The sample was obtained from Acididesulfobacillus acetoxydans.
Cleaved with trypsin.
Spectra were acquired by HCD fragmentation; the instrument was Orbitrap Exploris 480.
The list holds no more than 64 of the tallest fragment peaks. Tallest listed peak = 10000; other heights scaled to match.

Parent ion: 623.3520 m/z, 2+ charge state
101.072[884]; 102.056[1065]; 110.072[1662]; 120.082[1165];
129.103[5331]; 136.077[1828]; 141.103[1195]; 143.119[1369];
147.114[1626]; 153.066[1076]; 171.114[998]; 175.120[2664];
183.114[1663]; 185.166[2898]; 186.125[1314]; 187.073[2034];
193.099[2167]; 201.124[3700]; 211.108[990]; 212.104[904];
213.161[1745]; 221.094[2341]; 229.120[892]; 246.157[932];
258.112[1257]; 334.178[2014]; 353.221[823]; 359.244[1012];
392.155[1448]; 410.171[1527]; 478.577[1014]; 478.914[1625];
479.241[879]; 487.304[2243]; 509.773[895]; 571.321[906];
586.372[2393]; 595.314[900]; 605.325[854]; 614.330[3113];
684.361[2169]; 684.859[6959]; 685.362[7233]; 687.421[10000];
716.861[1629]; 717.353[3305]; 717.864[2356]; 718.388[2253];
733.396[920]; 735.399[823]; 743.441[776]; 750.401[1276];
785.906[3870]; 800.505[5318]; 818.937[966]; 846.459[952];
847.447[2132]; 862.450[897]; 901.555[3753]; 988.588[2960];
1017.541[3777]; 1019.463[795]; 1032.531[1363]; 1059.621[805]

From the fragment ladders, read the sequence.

Neutral precursor mass: 1244.689 Da, from m/z 623.3520 at charge 2+.

From a start of water plus a proton (19.018), the y ions read from the C-terminal end:
y1 175.120: +156.102 = R
y2 246.157: +71.037 = A
y3 359.244: +113.087 = L/I
y4 487.304: +128.060 = Q
y5 586.372: +99.068 = V
y6 687.421: +101.049 = T
y7 800.505: +113.084 = L/I
y8 901.555: +101.050 = T
y9 988.588: +87.033 = S
y10 1059.621: +71.033 = A
Step from the last y ion to MH+: 186.08 = maybe W, or A + D, or E + G; order not shown

b ladder (N-terminus first), start = proton (1.007):
b 187.073: +186.066 = maybe W, or A + D, or E + G; order not shown
b 258.112: +71.039 = A

What the steps support is [186.066]ASTLTVQLAR; they leave the rest open. Leu and Ile weigh the same, so both are written L.

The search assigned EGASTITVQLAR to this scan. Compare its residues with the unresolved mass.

186.066 Da is EG, whose residues add up to 186.064.
Its calculated mass is 1244.672 Da, and the precursor gives 1244.689.

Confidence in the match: 0.90
Interpreted peaks:
y1 +R: 175.120
y2 +A: 246.157
y3 +L: 359.244
y4 +Q: 487.304
y5 +V: 586.372
y6 +T: 687.421
y7 +I: 800.505
y8 +T: 901.555
y9 +S: 988.588
y10 +A: 1059.621
b2 +EG: 187.073
b3 +A: 258.112
a1: 102.056
immonium Q: 101.072